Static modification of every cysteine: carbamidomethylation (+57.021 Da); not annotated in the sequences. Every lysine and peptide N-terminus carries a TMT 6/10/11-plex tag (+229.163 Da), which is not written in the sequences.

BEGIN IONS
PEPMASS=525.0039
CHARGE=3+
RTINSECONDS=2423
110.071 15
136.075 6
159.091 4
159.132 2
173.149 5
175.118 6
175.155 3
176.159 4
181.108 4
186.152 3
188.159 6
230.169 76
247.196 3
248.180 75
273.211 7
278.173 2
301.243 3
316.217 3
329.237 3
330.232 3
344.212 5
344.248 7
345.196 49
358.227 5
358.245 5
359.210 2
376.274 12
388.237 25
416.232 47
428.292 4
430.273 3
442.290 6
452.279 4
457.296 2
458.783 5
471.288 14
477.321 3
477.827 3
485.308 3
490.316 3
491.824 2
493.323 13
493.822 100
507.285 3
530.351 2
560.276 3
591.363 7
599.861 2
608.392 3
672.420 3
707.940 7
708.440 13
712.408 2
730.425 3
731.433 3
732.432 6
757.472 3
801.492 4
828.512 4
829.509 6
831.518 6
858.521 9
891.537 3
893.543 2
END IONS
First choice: QKPAVTNK
Confidence in the match: 90%
Alternatives: nothing close
Modifications: only the fixed ones
Formula: C62[13C]12H128N15[15N]3O18
Theoretical neutral mass: 1571.9968 Da
Share of listed intensity explained: 21%
From protein: DNA-directed RNA polymerase III subunit RPC2 (Polr3b, P59470)
Location: 602-609
Neutral mass: 1571.990 Da
Annotation: 376.27 y1, 490.32 y2, 591.36 y3, 858.52 y6, 608.39 y7++, 358.23 b1, 358.25 b2++, 442.29 b4++, 491.82 b5++, 672.42 y4-H2O, 330.23 a1, 230.17 tag ion

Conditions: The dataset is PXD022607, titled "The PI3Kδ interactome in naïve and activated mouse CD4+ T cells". The sample was prepared from Mus musculus. The proteins underwent trypsin digestion. Instrument: Q Exactive Plus, HCD.